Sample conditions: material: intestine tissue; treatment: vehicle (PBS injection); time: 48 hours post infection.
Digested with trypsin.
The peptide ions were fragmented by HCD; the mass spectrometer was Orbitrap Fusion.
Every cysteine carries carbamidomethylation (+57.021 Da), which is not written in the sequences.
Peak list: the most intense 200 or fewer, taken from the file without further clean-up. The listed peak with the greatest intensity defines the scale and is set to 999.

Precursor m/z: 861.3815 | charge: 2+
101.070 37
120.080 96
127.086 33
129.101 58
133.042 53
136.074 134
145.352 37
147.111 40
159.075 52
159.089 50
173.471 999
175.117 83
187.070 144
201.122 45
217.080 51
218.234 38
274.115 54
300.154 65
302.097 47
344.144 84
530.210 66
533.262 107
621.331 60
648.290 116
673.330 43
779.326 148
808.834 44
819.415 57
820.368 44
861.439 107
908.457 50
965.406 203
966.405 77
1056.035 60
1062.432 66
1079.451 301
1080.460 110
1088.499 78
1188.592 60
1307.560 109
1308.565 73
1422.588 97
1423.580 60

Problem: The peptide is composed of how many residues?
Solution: 14 residues long.

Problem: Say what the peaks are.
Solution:
175.117	y1
533.262	y4
648.290	y5
779.326	y6
965.406	y7
1079.451	y8
1307.560	y10
1422.588	y11
187.070	b2
300.154	b3
530.210	b5
1062.432	y8-NH3
159.075	a2
344.144	int. LDD
101.070	immonium Q
159.089	immonium W
966.405	y7 iso1
1080.460	y8 iso1
1308.565	y10 iso1
1423.580	y11 iso1

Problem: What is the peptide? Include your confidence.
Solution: DALDDLNWMDEQTR
Posterior probability: 90%

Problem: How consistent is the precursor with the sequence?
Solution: Using the theoretical m/z of 861.3754, one obtains an error of +7.1 ppm.

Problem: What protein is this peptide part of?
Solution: endothelin-converting enzyme 1 (ROHU_029939, A0A498LV26), residues 440 to 453 (shared; other genes: 1).

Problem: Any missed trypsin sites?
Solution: No, none.